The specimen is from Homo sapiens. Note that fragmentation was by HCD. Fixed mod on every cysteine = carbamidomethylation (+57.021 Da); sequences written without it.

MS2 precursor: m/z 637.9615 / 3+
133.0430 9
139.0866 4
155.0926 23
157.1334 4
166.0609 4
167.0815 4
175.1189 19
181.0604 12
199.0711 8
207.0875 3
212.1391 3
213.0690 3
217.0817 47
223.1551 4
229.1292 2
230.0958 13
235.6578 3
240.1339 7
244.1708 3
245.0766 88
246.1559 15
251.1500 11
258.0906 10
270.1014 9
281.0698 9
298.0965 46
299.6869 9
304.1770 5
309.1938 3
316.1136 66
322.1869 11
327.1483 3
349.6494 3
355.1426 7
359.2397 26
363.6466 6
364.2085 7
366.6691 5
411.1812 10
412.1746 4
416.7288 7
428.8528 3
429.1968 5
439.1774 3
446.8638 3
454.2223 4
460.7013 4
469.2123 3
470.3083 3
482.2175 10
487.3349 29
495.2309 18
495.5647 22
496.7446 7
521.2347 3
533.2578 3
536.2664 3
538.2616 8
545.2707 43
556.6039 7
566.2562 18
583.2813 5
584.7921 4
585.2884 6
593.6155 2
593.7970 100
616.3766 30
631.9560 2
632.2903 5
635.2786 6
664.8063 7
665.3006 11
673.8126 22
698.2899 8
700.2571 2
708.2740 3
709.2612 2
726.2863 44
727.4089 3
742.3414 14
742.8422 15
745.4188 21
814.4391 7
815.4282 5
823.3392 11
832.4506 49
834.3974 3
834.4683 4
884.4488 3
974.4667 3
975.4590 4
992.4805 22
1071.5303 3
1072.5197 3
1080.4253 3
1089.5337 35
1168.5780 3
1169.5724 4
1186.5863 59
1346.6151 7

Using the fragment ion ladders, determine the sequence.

Precursor m/z = 637.9615, charge = 3+, neutral mass = 1910.863 Da.

The y ladder begins at 19.018 (water plus a proton) and is read from the C-terminus:
y1 175.1189: +156.1011 = R
y2 246.1559: +71.0370 = A
y3 359.2397: +113.0838 = L/I
y4 487.3349: +128.0952 = K
y5 616.3766: +129.0417 = E
y6 745.4188: +129.0422 = E
y7 832.4506: +87.0318 = S
y8 992.4805: +160.0299 = C(+57.02)
y9 1089.5337: +97.0532 = P
y10 1186.5863: +97.0526 = P
y11 1346.6151: +160.0288 = C(+57.02)
Remaining mass between the last y ion and MH+: 565.25 = a gap, left open

The b series goes from the N-terminus, and its starting value is a proton (1.007):
b2 245.0766: +244.0693 = a gap that fits D + E, or M(+15.99) + P (order open)
b3 316.1136: +71.0370 = A
b4 429.1968: +113.0832 = L/I
b5 566.2562: +137.0594 = H
b6 726.2863: +160.0301 = C(+57.02)
b7 823.3392: +97.0529 = P
b9 1080.4253: +257.0861 = a gap that fits C(+57.02) + P, or E + Q (order open)

Reading, N- to C-terminus: [gap 244.0693]ALHCPPCSEEKLAR (unresolved stretches are given as masses). I and L are not distinguished.

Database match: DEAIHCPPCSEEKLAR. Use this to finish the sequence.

- DE: calculated 244.070, observed 244.0693
The whole peptide comes to 1910.861 Da, against 1910.863 measured.

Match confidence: very strong, 99%
Annotation:
133.0430 Imm-C(cam)
175.1189 y1
217.0817 a2
223.1551 int. IH-CO
229.1292 y2-NH3
230.0958 int. CP-CO
235.6578 y4-NH3 2+
244.1708 y4 2+
245.0766 b2
246.1559 y2
251.1500 int. IH
258.0906 int. CP
270.1014 int. HC-CO
298.0965 int. HC
299.6869 y5-H2O 2+
316.1136 b3
322.1869 int. AIH
355.1426 int. CPP
359.2397 y3
363.6466 b6 2+
364.2085 y6-H2O 2+
411.1812 int. IHC
412.1746 b7 2+
416.7288 y7 2+
429.1968 b4
460.7013 b8 2+
470.3083 y4-NH3
482.2175 int. AIHC
487.3349 y4
496.7446 y8 2+
536.2664 y9-H2O 2+
538.2616 a5
545.2707 y9 2+
556.6039 y14 3+
566.2562 b5
584.7921 y10-H2O 2+
585.2884 y10-NH3 2+
593.7970 y10 2+
616.3766 y5
631.9560 parent-H2O 3+
632.2903 parent-NH3 3+
664.8063 y11-H2O 2+
665.3006 y11-NH3 2+
673.8126 y11 2+
698.2899 a6
700.2571 int. PPCSEE
708.2740 b6-H2O
726.2863 b6
727.4089 y6-H2O
742.3414 y12 2+
742.8422 y12 2+ iso1
745.4188 y6
814.4391 y7-H2O
815.4282 y7-NH3
823.3392 b7
832.4506 y7
834.3974 y14 2+
974.4667 y8-H2O
975.4590 y8-NH3
992.4805 y8
1071.5303 y9-H2O
1080.4253 b9
1089.5337 y9
1168.5780 y10-H2O
1169.5724 y10-H2O iso1
1186.5863 y10
1346.6151 y11